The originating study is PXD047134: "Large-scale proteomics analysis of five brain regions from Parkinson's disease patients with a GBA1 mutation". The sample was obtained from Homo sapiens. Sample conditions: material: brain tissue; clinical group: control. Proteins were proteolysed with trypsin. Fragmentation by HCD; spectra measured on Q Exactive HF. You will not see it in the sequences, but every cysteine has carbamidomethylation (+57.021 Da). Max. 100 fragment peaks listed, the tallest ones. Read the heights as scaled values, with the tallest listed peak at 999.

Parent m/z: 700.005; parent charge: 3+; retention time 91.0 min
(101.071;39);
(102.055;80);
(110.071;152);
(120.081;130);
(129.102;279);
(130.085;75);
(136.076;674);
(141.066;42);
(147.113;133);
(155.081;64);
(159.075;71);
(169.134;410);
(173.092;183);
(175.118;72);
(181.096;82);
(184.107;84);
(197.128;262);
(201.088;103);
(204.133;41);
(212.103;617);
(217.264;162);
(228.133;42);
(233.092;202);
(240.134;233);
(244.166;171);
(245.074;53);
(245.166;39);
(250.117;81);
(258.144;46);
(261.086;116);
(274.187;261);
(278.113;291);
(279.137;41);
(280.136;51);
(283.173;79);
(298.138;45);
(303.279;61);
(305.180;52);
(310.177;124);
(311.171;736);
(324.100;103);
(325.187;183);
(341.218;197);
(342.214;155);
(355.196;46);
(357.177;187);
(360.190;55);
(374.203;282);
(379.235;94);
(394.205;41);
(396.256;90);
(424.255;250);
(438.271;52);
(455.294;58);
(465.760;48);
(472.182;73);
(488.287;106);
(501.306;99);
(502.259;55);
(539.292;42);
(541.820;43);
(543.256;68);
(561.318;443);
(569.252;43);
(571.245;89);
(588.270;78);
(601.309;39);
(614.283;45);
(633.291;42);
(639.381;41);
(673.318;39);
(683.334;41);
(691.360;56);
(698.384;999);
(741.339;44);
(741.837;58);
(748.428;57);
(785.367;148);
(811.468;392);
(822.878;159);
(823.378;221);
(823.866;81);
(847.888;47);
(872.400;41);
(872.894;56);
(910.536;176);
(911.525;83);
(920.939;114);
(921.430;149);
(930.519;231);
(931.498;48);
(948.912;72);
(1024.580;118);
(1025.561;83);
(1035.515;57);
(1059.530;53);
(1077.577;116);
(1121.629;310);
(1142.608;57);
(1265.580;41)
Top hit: ASVPVYTDETLHSTTGEYK
Probability: 99%
Other contenders: none in contention
PTMs: none | Taxon: Homo sapiens | Measured neutral mass: 2096.993 Da | Stretches of unproven order: A1-S2, T7-D8, E9-T10, L11-H12, S13-E17
Peak assignments:
mz,ion
147.113,y1
310.177,y2
785.367,y7
1035.515,y9
1265.580,y11
741.339,y13++
822.878,y14++
872.400,y15++
920.939,y16++
159.075,b2
258.144,b3
355.196,b4
129.102,y1-H2O
130.085,y1-NH3
141.066,b2-H2O
240.134,b3-H2O
102.055,imm(E)
110.071,imm(H)
136.076,imm(Y)
741.837,y13++ isotope
823.378,y14++ isotope